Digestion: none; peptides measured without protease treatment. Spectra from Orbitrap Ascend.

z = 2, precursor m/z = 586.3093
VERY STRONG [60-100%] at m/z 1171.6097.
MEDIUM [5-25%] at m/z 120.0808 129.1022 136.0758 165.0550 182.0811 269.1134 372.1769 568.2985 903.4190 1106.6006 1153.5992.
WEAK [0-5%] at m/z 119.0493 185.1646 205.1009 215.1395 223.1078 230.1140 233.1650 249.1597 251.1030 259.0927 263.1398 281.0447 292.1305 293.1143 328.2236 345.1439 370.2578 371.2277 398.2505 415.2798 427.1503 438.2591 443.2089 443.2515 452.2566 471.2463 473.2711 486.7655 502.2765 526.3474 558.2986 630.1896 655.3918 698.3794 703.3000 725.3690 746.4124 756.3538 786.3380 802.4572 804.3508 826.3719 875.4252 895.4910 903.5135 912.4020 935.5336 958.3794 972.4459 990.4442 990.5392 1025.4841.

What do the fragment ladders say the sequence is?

For the precursor at m/z 586.3093 in charge state 2+, the neutral mass is 1170.604 Da.

The b ladder begins at 1.007 (a proton) and is read from the N-terminus:
b? 398.2505: +397.2432 = an unread stretch
b? 526.3474: +128.0969 = K
b? 655.3918: +129.0444 = E
b? 802.4572: +147.0654 = F
b? 903.5135: +101.0563 = T
b? 990.5392: +87.0257 = S
Taking water and the last b ion from MH+ leaves 163.06 = Y

Putting the steps together: [gap 397.2432]KEFTSY. This is not a full sequence.

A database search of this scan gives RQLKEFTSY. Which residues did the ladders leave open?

397.2432: RQL, 397.244 by calculation
Its calculated mass is 1170.603 Da, and the precursor gives 1170.604.

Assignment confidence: 99%
Peak assignments:
y1 182.0811
y2 269.1134
b3 398.2505
b4 526.3474
b5 655.3918
b6 802.4572
b7 903.5135
b7(2+) 452.2566
b8 990.5392
y2-H2O 251.1030
y6-H2O 756.3538
b7-H2O(2+) 443.2515
b8-H2O(2+) 486.7655
a3 370.2578
precursor 1171.6097
int(LKE) 371.2277
Imm-F 120.0808
Imm-Y 136.0758